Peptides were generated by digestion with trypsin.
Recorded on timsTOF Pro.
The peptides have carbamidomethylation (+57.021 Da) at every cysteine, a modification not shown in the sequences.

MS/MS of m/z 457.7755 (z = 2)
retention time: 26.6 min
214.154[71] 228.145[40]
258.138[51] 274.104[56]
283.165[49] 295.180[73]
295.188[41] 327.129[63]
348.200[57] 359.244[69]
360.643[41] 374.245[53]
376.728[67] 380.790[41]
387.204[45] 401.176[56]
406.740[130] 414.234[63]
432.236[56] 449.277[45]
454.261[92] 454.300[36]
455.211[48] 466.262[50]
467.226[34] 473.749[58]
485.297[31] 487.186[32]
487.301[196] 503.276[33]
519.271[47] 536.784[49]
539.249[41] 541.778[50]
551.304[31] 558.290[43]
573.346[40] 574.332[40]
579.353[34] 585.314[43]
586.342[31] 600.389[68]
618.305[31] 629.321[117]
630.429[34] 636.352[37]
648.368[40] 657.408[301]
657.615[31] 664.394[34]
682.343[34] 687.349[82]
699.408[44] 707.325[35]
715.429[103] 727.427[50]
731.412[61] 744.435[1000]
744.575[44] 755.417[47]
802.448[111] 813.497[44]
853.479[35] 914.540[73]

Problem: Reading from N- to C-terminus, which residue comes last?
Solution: Residue: arginine (R).

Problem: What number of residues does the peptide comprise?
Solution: A total of 9 residues.

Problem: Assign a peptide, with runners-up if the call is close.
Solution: AVSGLQIAR, high

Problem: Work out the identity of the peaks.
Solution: 744.435 (y7+), 657.408 (y6+), 487.301 (y4+), 359.244 (y3+), 600.389 (y5+), 727.427 (y7-NH3+), 228.145 (y2-H2O+)

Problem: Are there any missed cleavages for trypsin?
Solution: None present.

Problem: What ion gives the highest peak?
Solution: The signal at m/z 744.435 corresponds to y7+, namely the last 7 residues (SGLQIAR), charge 1+.

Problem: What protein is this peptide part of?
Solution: Undecaprenyl-phosphomannose:protein mannosyltransferase (CCNA_00209, A0A0H3C413), residues 477 to 485.